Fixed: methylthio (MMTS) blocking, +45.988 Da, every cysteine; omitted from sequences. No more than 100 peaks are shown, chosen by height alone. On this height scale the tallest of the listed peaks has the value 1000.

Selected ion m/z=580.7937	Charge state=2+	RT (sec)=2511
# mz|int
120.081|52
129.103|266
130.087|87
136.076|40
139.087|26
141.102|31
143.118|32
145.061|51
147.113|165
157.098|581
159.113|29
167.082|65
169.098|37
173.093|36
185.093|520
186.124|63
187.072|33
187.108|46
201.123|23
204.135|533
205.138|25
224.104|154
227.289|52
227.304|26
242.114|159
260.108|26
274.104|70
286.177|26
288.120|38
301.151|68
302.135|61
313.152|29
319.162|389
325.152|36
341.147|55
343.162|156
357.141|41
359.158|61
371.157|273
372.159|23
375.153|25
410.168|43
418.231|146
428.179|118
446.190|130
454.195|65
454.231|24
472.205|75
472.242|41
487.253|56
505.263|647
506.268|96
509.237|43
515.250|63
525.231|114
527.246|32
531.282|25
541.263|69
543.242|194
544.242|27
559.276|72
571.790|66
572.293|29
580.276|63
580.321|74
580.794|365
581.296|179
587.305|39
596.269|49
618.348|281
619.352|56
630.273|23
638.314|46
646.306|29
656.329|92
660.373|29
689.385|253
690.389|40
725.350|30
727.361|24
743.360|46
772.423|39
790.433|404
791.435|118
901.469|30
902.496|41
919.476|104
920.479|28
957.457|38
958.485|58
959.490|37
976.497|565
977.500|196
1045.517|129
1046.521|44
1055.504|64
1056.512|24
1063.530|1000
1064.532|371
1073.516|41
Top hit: PSGETAISVDGK [0.99]
Modified residues: none | Calculated monoisotopic mass: 1159.5721 Da | Mass error: +0.7 ppm | Matched intensity: 86% | Backbone bonds with an ion: 11 of 11 | Observed mass: 1159.573 Da
Fragment annotation: 129.10 y1-H2O+; 130.09 y1-NH3+; 145.06 internal SG; 147.11 y1+; 157.10 a2+; 167.08 b2-H2O+; 173.09 internal TA; 185.09 b2+; 186.12 y2-H2O+; 187.07 internal GE; 187.11 y2-NH3+; 201.12 internal IS; 204.14 y2+; 205.14 y2+ M+1; 224.10 b3-H2O+; 242.11 b3+; 274.10 internal SGE; 286.18 internal TAI; 288.12 internal GET; 301.15 y3-H2O+; 302.14 y3-NH3+; 319.16 y3+; 343.16 a4+; 359.16 internal GETA; 371.16 b4+; 372.16 b4+ M+1; 375.15 internal SGET; 418.23 y4+; 454.20 b5-H2O+; 472.21 b5+; 487.25 y5-H2O+; 505.26 y5+; 506.27 y5+ M+1; 515.25 a6+; 525.23 b6-H2O+; 543.24 b6+; 544.24 b6+ M+1; 571.79 precursor-H2O++; 572.29 precursor-H2O++ M+1; 580.79 precursor++; 581.30 precursor++ M+1; 618.35 y6+; 619.35 y6+ M+1; 638.31 b7-H2O+; 656.33 b7+; 689.39 y7+; 690.39 y7+ M+1; 725.35 b8-H2O+; 743.36 b8+; 772.42 y8-H2O+; 790.43 y8+; 791.44 y8+ M+1; 901.47 y9-H2O+; 919.48 y9+; 920.48 y9+ M+1; 957.46 b10+; 958.49 y10-H2O+; 959.49 y10-H2O+ M+1; 976.50 y10+; 977.50 y10+ M+1; 1045.52 y11-H2O+; 1046.52 y11-H2O+ M+1; 1063.53 y11+; 1064.53 y11+ M+1

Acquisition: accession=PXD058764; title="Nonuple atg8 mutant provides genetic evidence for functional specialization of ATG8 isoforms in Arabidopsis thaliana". Origin (species): Arabidopsis thaliana. The sample: strain: Col-0; material: seedlings, 7-day-old; extract: streptavidin pull-down of biotinylated proteins, on-bead trypsin digest. The sample was digested using trypsin. These are HCD spectra acquired on Orbitrap Exploris 480.